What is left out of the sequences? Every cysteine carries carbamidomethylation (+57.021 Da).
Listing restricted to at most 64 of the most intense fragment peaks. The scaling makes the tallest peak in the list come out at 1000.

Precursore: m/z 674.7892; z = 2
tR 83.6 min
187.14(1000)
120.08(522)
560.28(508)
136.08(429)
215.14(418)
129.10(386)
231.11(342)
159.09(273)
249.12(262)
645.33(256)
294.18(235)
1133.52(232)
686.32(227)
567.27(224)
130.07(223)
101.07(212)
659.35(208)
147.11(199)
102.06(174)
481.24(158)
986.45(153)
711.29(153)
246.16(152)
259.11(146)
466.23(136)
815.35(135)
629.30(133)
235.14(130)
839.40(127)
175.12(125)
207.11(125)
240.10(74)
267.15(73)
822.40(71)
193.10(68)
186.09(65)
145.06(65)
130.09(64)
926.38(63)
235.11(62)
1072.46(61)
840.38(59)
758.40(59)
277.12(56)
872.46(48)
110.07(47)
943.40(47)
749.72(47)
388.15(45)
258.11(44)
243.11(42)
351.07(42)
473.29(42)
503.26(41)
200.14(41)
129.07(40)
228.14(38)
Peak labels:
- immonium F, 120.08
- immonium Y, 136.08
- y_1-H2O, 129.10
- a_2, 249.12
- y_2, 294.18
- y_6, 686.32
- immonium Q, 101.07
- y_1, 147.11
- a_1, 102.06
- b_2-H2O, 259.11
- y_4, 466.23
- y_5, 629.30
- y_1-NH3, 130.09
- y_8-NH3, 926.38
- y_9, 1072.46
- b_2, 277.12
- b_3-H2O, 388.15
Potential peptides:
1) EFEQEGYGDFK (confident, 99%)
PTMs: none; Elemental formula: C61H81N13O22; Error: +1.4 ppm; Intensity explained: 36%; Bond coverage: 6 of 10; Protein's organism: Caenorhabditis elegans; Order not shown by the fragments: E1-F2, E3-E5, G8-D9

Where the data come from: Sampled organism(s): Caenorhabditis elegans. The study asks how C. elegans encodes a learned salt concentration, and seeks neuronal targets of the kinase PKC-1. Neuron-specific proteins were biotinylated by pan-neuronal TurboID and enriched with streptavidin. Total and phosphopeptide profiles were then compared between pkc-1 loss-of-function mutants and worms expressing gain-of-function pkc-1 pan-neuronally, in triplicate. Experimental condition: material: whole animals, neuronal proteins labelled by TurboID; genotype: pan-neuronal pkc-1(A160E) gain of function; pan-neuronal TurboID; time: young adult; extract: streptavidin-enriched proteins, total peptides. Peptides were produced with trypsin as the protease. Instrument: Q Exactive HF; fragmentation: HCD.